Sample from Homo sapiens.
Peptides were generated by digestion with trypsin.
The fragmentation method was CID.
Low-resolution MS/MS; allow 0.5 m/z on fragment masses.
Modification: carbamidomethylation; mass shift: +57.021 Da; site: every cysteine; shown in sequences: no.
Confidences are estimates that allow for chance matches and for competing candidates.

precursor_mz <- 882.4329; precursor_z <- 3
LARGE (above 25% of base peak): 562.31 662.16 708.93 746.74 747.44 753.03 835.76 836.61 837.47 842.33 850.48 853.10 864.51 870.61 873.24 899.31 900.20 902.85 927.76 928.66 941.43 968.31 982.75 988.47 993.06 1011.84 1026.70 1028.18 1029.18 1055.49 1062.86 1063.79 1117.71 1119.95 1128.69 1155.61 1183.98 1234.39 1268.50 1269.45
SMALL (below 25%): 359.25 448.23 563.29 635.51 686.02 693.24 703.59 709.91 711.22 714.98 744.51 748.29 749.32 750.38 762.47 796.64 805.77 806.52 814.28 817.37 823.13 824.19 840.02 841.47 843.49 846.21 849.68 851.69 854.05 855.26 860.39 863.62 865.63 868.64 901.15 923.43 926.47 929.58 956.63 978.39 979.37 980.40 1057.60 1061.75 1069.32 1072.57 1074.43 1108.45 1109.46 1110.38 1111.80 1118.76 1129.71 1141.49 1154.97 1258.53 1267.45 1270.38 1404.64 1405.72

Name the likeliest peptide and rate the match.
TVDKSTGKPTLYNVSLVMSDTAGTC
Match probability: 99%

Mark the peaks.
y7+ = 711.22; y8+ = 842.33; y9+ = 941.43; y11+ = 1141.49; b8+ = 817.37; b11+ = 1128.69; b13+ = 1405.72; b13++ = 703.59; b14++ = 753.03; b15++ = 796.64; b16++ = 853.10; b17++ = 902.85; b18++ = 968.31; b19++ = 1011.84; b20++ = 1069.32; b21++ = 1119.95; b21+++ = 746.74; b24++ = 1234.39; y7-H2O+ = 693.24; y8+ iso1 = 843.49; b11+ iso1 = 1129.71

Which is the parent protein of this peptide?
Immunoglobulin mu heavy chain (P0DOX6), residues 551 to 575.

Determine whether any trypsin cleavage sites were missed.
1 missed, following K4.

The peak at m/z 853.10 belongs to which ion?
Peak m/z 853.10 -> b16++: the first 16 residues (TVDKSTGKPTLYNVSL), charge 2+.